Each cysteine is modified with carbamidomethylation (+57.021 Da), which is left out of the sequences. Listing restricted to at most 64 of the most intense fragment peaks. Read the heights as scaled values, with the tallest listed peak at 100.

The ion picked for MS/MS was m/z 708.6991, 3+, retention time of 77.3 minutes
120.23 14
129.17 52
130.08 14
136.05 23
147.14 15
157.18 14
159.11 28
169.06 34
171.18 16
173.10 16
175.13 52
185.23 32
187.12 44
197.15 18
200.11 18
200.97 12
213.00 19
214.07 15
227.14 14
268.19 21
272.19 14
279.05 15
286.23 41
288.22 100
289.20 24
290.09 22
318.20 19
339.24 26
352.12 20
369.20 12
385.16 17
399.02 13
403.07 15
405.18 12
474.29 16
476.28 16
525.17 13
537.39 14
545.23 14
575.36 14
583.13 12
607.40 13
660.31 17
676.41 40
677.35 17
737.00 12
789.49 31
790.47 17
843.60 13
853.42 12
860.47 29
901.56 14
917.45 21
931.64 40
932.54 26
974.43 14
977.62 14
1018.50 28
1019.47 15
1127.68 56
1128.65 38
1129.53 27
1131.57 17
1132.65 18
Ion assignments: 120.23 = Imm-F; 157.18 = y1-H2O; 171.18 = b2; 175.13 = y1; 288.22 = y2; 318.20 = b3; 474.29 = y4; 575.36 = y5; 676.41 = y6; 677.35 = y6 isotope; 789.49 = y7; 790.47 = y7 isotope; 860.47 = y8; 931.64 = y9; 932.54 = y9 isotope; 977.62 = y18 2+; 1127.68 = y11; 1128.65 = y11 isotope
What it could be:
* IGFMM[+15.9949]SDAKPVAALTTADLR 0.60
* IGFM[+15.9949]MSDAKPVAALTTADLR 0.40
Organism: Mycolicibacterium smegmatis; Measured neutral mass: 2123.075 Da

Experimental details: Derived from Mycolicibacterium smegmatis. The sample: material: whole cells; medium: Middlebrook 7H9; time: mid-exponential phase (OD600 0.8); genotype: wild type. Protease used: trypsin. Measurements were performed with Orbitrap Fusion as the instrument. Fragments were measured at unit resolution, so match them within 0.5 m/z.